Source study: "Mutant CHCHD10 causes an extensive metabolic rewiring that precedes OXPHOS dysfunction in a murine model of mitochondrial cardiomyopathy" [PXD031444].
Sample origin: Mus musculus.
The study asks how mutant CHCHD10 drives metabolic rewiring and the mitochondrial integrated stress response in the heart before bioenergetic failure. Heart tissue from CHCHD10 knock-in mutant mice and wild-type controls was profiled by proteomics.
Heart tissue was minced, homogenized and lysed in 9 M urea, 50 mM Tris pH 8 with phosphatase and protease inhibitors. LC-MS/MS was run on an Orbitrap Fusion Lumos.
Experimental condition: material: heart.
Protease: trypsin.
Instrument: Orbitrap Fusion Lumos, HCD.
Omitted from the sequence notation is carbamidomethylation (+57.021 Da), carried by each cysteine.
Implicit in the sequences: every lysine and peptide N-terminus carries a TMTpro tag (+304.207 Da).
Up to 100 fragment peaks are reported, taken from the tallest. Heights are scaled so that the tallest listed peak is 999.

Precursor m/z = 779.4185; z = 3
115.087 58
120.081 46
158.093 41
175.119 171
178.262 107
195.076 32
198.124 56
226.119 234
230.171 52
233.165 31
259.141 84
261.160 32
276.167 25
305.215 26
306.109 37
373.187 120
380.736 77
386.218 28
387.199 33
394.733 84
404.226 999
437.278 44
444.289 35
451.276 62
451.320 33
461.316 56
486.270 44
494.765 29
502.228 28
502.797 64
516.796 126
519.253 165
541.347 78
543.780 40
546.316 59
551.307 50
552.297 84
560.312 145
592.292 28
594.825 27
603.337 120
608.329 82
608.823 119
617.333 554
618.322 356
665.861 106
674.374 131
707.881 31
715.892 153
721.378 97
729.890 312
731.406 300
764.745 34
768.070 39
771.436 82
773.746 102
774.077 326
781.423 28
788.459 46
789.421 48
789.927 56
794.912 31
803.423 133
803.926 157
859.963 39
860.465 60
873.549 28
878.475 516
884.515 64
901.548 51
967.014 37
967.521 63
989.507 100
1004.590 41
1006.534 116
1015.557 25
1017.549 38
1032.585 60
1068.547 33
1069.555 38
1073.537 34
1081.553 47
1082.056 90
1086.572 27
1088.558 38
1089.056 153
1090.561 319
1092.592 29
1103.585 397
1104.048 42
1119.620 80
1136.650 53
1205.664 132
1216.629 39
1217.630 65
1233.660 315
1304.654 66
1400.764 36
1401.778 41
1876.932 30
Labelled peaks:
120.081  Imm-F
158.093  y1-NH3
175.119  y1
198.124  PQ-CO internal
226.119  PQ internal
233.165  FI-CO internal
259.141  y2-NH3
261.160  FI internal
276.167  y2
305.215  tag ion
373.187  PQF internal
386.218  y4-H2O
387.199  y4-NH3
394.733  b4++
404.226  y4
451.276  b5++
461.316  b1
486.270  PQFI internal
494.765  y9-H2O++
502.228  y5-NH3
516.796  b6++
519.253  y5
541.347  b2-NH3
543.780  y10-NH3++
551.307  b7-H2O++
552.297  y10++
560.312  b7++
608.329  b8-H2O++
608.823  b8-NH3++
617.333  b8++
618.322  y6
665.861  b9++
721.378  b10-NH3++
729.890  b10++
731.406  y7
771.436  b4-NH3
773.746  prec-NH3+++
788.459  b4
794.912  b11-NH3++
803.423  b11++
803.926  b11++ M+1
859.963  b12++
860.465  y8-H2O
873.549  a5
878.475  y8
884.515  b5-NH3
901.548  b5
967.014  b14++
967.521  b14++ M+1
989.507  y9-NH3
1004.590  a6
1006.534  y9
1015.557  b6-NH3
1032.585  b6
1103.585  y10
1119.620  b7
1205.664  a8
1216.629  b8-NH3
1217.630  y11
1233.660  b8
1304.654  y12
Top hit: RPTELMSNPQFIVDGATR (firm)
Mass error: +2.5 ppm | Bond coverage: 14 of 17 | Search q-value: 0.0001 | From protein: Calpain-1 catalytic subunit (Capn1, O35350) | Residues: 87-104